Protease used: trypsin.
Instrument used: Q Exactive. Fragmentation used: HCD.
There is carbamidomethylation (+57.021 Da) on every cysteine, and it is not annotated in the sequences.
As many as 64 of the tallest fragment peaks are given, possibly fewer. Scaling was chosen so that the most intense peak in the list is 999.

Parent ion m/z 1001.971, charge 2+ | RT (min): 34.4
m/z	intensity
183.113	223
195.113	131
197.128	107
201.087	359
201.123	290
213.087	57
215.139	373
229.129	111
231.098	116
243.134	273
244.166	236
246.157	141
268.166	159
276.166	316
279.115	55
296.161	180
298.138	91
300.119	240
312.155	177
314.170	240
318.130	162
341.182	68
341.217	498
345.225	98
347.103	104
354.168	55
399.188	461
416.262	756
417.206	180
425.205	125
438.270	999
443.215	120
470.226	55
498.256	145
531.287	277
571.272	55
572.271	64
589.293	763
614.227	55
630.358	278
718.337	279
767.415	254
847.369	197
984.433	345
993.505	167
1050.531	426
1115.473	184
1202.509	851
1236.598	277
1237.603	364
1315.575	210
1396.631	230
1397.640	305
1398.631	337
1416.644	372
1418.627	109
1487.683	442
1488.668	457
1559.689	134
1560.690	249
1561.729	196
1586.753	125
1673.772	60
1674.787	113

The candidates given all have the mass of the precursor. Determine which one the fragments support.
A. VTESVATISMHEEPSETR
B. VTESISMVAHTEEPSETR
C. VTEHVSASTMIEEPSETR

Choice A, VTESVATISMHEEPSETR. b and y ion matches: 13 for A, 7 for B and 6 for C.

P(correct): 99%
Fragment annotation: b2-H2O 183.113, b2 201.123, y2 276.166, TES-H2O internal 300.119, b3-H2O 312.155, TES internal 318.130, b4-H2O 399.188, b5-H2O 498.256, y5-H2O 571.272, y5-NH3 572.271, y5 589.293, y6 718.337, y7 847.369, y8 984.433, y9 1115.473, y10 1202.509, y11 1315.575, b13-H2O 1396.631, b13-H2O M+1 1397.640, y12-H2O 1398.631, y12 1416.644, y13 1487.683, y14 1586.753, y15 1673.772, y15 M+1 1674.787